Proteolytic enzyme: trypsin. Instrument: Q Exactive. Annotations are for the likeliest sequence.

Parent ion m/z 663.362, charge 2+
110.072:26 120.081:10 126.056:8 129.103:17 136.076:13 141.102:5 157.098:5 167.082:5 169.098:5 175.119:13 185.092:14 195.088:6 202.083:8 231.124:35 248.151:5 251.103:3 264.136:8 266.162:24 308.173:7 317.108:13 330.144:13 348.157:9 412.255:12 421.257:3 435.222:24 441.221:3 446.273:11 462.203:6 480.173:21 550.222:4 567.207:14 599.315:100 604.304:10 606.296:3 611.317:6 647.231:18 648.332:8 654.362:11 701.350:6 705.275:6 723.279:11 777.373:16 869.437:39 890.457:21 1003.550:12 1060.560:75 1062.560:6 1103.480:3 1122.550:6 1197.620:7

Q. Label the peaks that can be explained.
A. {"y1": 175.12, "y4": 446.27, "y6": 648.33, "y7": 777.37, "y8": 890.46, "y9": 1003.55, "y10": 1060.56, "y11": 1197.62, "y11++": 599.32, "b2": 266.16, "b2-H2O": 248.15, "b10-H2O": 1062.56, "p-H2O++": 654.36, "internal-HG": 195.09, "internal-HGL": 308.17, "internal-HGLL": 421.26, "imm(H)": 110.07}

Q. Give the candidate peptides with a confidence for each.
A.
1. KHGLLESDVTAR | 99%

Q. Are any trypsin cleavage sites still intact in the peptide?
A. Uncut after K1; total 1.